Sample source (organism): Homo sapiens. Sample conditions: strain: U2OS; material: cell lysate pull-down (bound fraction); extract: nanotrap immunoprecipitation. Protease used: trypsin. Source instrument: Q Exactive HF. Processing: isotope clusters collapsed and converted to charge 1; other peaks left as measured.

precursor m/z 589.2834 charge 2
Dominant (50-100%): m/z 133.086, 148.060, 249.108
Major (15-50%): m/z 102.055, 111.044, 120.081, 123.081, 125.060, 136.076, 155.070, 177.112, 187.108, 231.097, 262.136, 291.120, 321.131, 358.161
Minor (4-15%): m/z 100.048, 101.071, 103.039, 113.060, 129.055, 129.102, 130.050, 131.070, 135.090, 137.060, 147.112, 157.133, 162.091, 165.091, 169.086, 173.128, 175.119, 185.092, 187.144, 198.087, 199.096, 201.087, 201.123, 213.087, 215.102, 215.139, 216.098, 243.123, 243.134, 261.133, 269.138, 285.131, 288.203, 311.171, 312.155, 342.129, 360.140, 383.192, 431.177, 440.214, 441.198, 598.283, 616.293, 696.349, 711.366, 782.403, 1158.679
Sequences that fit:
#1 QSLEASLAETE (highly likely)
Molecular formula: C48H80N12O22 | Monoisotopic mass: 1176.5510 Da | Error: +1.0 ppm | Backbone bonds with an ion: 4 of 10 | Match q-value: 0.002 | From protein: Keratin, type I cytoskeletal 10 (KRT10, P13645) | Location: 387-397 | Species: Homo sapiens | Measured neutral mass: 1176.552 Da | Order taken from the database: Q1-S2, L3-S6, L7-E9
Interpreted peaks: 148.060 [y1], 249.108 [y2], 216.098 [b2], 616.293 [b6], 130.050 [y1-H2O], 231.097 [y2-H2O], 360.140 [y3-H2O], 431.177 [y4-H2O], 198.087 [b2-H2O], 311.171 [b3-H2O], 312.155 [b3-NH3], 440.214 [b4-H2O], 441.198 [b4-NH3], 598.283 [b6-H2O], 711.366 [b7-H2O], 782.403 [b8-H2O], 101.071 [a1], 102.055 [E immonium]